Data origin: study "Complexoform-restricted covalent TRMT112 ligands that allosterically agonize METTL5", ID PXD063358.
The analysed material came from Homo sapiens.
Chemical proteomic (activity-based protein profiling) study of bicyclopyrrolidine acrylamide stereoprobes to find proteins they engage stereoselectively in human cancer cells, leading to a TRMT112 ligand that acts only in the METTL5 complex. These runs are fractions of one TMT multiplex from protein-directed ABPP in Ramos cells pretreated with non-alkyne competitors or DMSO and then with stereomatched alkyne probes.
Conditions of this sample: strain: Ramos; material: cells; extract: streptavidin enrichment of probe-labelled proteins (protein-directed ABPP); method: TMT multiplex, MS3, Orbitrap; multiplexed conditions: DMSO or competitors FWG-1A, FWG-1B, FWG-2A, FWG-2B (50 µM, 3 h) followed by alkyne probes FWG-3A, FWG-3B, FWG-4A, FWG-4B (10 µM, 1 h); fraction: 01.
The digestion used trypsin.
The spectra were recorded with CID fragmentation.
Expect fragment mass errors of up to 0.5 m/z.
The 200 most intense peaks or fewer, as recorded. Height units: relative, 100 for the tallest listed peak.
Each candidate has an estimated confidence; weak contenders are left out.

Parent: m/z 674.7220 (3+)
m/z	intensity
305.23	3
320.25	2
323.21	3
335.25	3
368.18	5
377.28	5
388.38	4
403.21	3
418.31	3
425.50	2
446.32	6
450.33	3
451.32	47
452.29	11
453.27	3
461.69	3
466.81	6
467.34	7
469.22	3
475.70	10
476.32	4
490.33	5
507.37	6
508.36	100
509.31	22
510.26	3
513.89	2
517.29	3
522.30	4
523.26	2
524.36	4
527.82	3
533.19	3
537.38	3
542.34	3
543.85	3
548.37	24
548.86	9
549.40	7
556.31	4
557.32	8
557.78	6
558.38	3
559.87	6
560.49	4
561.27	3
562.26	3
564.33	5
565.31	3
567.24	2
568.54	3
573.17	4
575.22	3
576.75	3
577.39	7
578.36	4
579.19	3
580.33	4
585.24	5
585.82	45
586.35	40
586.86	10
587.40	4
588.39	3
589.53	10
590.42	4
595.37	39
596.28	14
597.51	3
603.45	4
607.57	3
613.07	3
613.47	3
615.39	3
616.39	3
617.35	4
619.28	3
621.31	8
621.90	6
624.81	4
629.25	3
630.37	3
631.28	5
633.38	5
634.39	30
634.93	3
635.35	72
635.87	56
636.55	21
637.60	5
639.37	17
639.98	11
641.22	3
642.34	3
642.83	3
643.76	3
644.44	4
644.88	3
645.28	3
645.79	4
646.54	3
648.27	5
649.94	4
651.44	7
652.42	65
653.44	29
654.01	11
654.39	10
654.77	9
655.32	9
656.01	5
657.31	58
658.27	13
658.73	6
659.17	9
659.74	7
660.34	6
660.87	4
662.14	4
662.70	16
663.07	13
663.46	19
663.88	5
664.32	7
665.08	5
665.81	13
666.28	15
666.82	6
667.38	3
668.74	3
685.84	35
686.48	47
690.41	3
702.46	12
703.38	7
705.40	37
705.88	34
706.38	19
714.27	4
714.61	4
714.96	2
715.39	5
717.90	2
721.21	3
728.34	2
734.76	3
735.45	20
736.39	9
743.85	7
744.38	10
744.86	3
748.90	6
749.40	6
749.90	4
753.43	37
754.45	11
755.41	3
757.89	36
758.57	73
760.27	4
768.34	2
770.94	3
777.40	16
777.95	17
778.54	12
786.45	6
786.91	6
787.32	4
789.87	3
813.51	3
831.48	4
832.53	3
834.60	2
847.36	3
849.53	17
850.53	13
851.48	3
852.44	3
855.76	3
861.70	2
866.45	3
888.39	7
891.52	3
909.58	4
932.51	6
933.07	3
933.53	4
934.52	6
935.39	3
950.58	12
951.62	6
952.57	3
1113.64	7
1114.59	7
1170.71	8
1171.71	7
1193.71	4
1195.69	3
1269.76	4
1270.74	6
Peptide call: (+304.21)-NGLLFTYGVTGSGK(+304.21)
Confidence: 99%
Next best: nothing close
Mods: a TMTpro tag on the N-terminus and a TMTpro tag on K14; Calculated mass: 2021.1443 Da; Error: -0.0 ppm; Share of listed intensity explained: 40%; Backbone bonds with an ion: 11 of 13; Taxon: Homo sapiens; Neutral mass: 2021.144 Da; Stretches of unproven order: N1-G2
Fragment annotation: 451.32 [y1], 452.29 [y1 13C], 476.32 [b2], 508.36 [y2], 509.31 [y2 13C], 548.37 [b7-18(2+)], 585.82 [b8(2+)], 595.37 [y3], 596.28 [y3 13C], 634.39 [y4-18], 635.35 [b9(2+)], 652.42 [y4], 653.44 [y4 13C], 685.84 [b10(2+)], 702.46 [b4], 703.38 [b4 13C], 705.40 [b11-18(2+)], 735.45 [y5-18], 753.43 [y5], 754.45 [y5 13C], 757.89 [b12(2+)], 777.40 [b13-18(2+)], 849.53 [b5], 909.58 [y7], 950.58 [b6], 951.62 [b6 13C], 1113.64 [b7], 1170.71 [b8], 1171.71 [b8 13C], 1269.76 [b9]